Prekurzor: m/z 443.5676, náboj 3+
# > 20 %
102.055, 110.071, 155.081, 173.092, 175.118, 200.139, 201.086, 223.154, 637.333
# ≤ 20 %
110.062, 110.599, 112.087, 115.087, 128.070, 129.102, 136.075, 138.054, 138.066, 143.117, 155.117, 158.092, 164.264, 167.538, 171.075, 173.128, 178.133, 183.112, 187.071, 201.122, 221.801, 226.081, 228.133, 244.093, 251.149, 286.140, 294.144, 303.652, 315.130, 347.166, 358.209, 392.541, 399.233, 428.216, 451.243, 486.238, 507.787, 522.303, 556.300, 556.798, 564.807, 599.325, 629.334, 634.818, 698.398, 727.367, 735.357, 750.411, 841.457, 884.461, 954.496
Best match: AENLGEVLRGDR
How sure: near certain
Formula: C54H93N19O20
Theoretical neutral mass: 1327.6844 Da
Bonds covered: 7 of 11
From protein: Transmembrane 9 superfamily member 4 (TM9SF4, Q92544)
Residues: 73-84
Protein's organism: Homo sapiens
Neutral mass: 1327.681 Da
Order taken from the database: G5-E6, V7-R9, G10-D11
Assigned peaks:
102.06	immonium E
112.09	immonium R-NH3
158.09	y1-NH3
173.09	a2
175.12	y1
187.07	int GE
200.14	int NL-CO
201.09	b2
226.08	int EN-H2O
228.13	int NL
244.09	int EN
286.14	int GEV
315.13	b3
347.17	y3
358.21	y6++
428.22	b4
451.24	y8++
486.24	y4-NH3
507.79	y9++
556.30	y10-NH3++
556.80	y10-NH3++ M+1
564.81	y10++
599.33	y5-NH3
629.33	y11++
698.40	y6-NH3
884.46	y8-NH3

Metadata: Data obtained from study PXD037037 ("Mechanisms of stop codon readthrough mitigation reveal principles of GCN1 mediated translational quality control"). The study covers Caenorhabditis elegans and Homo sapiens. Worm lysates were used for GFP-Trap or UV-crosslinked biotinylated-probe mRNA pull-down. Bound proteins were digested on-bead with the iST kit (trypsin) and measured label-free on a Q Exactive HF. The protease here was trypsin. The measurements used Q Exactive HF as the mass spectrometer and HCD for fragmentation.